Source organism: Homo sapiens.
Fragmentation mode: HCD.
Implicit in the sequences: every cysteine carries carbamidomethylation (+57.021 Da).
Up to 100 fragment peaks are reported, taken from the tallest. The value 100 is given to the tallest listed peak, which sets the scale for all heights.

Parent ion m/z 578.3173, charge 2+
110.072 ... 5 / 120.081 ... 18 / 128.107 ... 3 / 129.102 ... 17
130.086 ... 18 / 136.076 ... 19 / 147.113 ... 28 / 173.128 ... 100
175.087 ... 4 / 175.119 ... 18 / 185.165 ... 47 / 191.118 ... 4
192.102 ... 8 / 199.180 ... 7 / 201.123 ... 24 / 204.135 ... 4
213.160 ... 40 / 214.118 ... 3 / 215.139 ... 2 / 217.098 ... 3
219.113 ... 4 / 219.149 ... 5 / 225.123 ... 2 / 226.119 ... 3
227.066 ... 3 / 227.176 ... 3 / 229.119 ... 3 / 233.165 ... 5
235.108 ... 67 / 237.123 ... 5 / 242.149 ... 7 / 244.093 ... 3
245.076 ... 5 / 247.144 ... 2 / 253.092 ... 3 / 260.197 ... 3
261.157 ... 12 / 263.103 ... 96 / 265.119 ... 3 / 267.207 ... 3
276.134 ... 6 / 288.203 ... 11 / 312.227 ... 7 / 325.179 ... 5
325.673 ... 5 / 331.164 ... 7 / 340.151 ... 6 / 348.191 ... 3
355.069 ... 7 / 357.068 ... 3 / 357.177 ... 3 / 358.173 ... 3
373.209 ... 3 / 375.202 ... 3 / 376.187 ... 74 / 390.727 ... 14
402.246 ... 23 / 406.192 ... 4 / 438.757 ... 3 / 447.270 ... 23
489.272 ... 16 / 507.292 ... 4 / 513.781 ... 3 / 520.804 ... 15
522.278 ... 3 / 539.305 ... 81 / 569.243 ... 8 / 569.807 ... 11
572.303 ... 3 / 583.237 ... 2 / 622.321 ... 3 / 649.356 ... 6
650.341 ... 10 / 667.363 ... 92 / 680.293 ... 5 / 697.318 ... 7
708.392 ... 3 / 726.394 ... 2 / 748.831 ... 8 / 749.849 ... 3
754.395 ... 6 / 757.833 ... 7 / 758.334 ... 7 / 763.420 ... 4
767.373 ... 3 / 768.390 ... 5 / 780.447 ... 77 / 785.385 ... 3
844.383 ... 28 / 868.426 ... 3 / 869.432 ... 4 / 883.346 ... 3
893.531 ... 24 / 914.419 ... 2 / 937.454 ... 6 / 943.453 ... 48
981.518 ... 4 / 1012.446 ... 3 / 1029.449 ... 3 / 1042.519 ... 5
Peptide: N(deam)FLLQHNIR
Conf.: 0.99
Formula: C52H82N16O14; Calculated monoisotopic mass: 1154.6196 Da; Share of listed intensity explained: 54%; Cleavages seen: 8 of 8; Protein's organism: Homo sapiens; Stretches of unproven order: none
Ions assigned: 110.072 [immonium H], 120.081 [immonium F], 175.119 [y1], 199.180 [LL-28 internal], 227.176 [LL internal], 235.108 [a2], 242.149 [LQ internal], 263.103 [b2], 288.203 [y2], 325.673 [y5-17^2], 348.191 [a3], 358.173 [b3-18], 376.187 [b3], 390.727 [y6^2], 402.246 [y3], 438.757 [y7-17^2], 447.270 [y7^2], 489.272 [b4], 520.804 [y8^2], 522.278 [y4-17], 539.305 [y4], 569.807 [p-17^2], 650.341 [y5-17], 667.363 [y5], 726.394 [a6], 754.395 [b6], 763.420 [y6-17], 780.447 [y6], 868.426 [b7], 869.432 [b7 iso1], 893.531 [y7], 981.518 [b8]